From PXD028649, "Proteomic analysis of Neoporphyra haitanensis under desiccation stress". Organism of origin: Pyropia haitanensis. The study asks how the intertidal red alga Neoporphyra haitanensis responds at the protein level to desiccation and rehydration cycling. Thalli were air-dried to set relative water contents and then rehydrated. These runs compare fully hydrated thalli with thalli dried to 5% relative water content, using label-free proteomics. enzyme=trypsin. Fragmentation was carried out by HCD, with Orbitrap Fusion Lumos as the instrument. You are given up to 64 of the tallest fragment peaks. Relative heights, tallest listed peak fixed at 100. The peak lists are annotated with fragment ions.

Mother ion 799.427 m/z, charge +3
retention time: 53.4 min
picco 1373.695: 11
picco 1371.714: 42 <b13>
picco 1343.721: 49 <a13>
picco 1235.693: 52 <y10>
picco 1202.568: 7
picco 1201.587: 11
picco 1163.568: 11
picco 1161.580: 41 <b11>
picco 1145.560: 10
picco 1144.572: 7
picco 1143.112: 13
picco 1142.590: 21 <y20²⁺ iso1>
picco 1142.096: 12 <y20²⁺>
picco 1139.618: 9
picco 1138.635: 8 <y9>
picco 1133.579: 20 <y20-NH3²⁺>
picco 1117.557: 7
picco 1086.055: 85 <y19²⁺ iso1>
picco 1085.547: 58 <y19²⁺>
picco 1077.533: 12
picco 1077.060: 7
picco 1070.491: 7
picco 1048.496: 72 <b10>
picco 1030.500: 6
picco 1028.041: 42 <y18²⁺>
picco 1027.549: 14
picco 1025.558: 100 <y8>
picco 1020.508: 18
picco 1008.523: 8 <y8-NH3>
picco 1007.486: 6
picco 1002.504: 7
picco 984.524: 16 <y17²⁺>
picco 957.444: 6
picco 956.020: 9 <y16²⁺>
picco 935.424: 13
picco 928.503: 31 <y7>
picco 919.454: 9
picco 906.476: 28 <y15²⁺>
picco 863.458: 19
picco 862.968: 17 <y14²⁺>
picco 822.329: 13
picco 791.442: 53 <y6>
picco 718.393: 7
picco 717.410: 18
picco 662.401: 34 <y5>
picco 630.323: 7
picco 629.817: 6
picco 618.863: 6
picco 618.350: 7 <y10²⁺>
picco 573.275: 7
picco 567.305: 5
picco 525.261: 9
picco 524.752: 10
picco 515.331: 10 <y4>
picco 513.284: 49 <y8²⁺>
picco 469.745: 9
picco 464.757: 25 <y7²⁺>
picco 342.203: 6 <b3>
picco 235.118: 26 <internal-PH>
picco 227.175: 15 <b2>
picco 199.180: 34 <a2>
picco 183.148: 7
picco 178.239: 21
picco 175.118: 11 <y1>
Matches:
- LLDSGVSPQEIPLPHEFLINR, carrying a sodium ion in place of a proton (+21.982 Da) at an undetermined site - highly likely
Measured neutral mass: 2395.259 Da